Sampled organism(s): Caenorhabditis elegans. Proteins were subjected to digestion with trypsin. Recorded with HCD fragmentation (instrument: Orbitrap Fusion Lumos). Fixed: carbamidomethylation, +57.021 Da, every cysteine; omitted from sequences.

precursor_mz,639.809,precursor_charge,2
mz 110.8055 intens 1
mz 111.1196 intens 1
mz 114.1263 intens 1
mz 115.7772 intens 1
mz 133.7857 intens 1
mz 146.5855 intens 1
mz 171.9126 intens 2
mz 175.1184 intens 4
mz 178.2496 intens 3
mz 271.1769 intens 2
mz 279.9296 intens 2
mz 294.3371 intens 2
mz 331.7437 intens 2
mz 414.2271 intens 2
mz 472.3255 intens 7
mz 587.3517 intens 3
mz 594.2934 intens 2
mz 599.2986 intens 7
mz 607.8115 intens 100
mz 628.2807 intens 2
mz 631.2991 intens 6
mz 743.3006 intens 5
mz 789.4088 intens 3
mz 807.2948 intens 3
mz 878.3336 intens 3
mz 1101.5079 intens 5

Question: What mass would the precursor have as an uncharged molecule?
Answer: Take the m/z, subtract 1.00728, multiply what remains by 2, and you get 1277.603 Da.

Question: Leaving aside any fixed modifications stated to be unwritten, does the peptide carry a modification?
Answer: The answer is yes: oxidation on M2.

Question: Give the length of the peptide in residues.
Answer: The peptide has 11 residues.

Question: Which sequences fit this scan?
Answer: RM(ox)GESDDAILR (99%)

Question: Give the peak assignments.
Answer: 607.81 = p-CH4SO^2+; 472.33 = y4; 631.30 = p-NH3^2+; 743.30 = b7-CH4SO; 175.12 = y1; 807.29 = b7; 789.41 = y7; 587.35 = y5; 878.33 = b8; 271.18 = y2-NH3

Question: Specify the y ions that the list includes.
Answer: y1, y4, y5 and y7.

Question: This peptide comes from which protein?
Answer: Small ribosomal subunit protein eS21 (rps-21, P49197), residues 62 to 72.

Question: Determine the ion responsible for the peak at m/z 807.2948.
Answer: The peak at m/z 807.2948 is b7: the first 7 residues (RMGESDD), charge 1+.

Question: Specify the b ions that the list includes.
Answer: b7 and b8.